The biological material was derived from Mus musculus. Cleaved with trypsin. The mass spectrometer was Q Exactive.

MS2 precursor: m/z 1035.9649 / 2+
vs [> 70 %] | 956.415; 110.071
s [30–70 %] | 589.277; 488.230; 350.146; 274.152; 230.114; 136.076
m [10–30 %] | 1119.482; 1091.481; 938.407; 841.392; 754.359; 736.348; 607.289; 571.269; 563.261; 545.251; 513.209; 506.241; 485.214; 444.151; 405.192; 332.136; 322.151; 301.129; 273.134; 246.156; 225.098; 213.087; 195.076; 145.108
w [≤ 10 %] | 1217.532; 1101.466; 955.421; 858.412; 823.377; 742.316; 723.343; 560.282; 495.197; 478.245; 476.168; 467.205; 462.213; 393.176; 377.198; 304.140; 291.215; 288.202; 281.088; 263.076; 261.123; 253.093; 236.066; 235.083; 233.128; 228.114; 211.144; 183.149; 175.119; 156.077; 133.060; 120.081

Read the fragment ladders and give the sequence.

The precursor ion at m/z 1035.9649 carries charge 2+, so its neutral mass is 2069.915 Da.

For the y series, read from the C-terminus and start from water plus a proton (19.018):
y1 133.060: +114.042 = N
y2 230.114: +97.054 = P
y3 393.176: +163.062 = Y
y? 742.316: +349.140 = a gap that could be W + Y
What is left from the last y ion to MH+: 1328.61 = an unresolved gap

In the b series, reading runs from the N-terminus and begins at a proton (1.007):
b1 274.152: +273.145 = E with the terminal +144.10
b2 405.192: +131.040 = M
b3 506.241: +101.049 = T
b4 607.289: +101.048 = T
b5 754.359: +147.070 = F
b6 841.392: +87.033 = S
b7 956.415: +115.023 = D
b8 1119.482: +163.067 = Y

The complement of y 742.316 lies 210.13 from b 1119.482: a gap that could be L/I + P

Reading, N- to C-terminus: (itraq4)-EMTTFSDY<gap 210.13><gap 349.140>YPN (unresolved stretches are given as masses).

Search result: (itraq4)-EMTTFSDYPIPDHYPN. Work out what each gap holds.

Gap 210.13 -> PI (210.137)
Gap 349.140 -> PDH (349.139)
The peptide's calculated mass is 2069.916 Da.

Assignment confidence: near certain, 99%
Marked peaks:
b7	956.42
imm H	110.07
internal-PDH	350.15
b1	274.15
y2	230.11
b4-H2O	589.28
b3-H2O	488.23
imm Y	136.08
b2	405.19
y4-NH3	513.21
internal-HY-CO	273.13
b8	1119.48
b3	506.24
internal-HY	301.13
b4	607.29
b7-H2O	938.41
b5-H2O	736.35
internal-DH-CO	225.10
a1	246.16
b5	754.36
y2-NH3	213.09
b6	841.39
a8	1091.48
cleaved tag	145.11
y3	393.18
y6	742.32
internal-PI-CO	183.15
b6-H2O	823.38
internal-PIPDH	560.28
imm F	120.08
a3	478.25
internal-PIPDHY	723.34
internal-PI	211.14
internal-DH	253.09
internal-YP	261.12
b8-H2O	1101.47
internal-YP-CO	233.13
a2	377.20
y1	133.06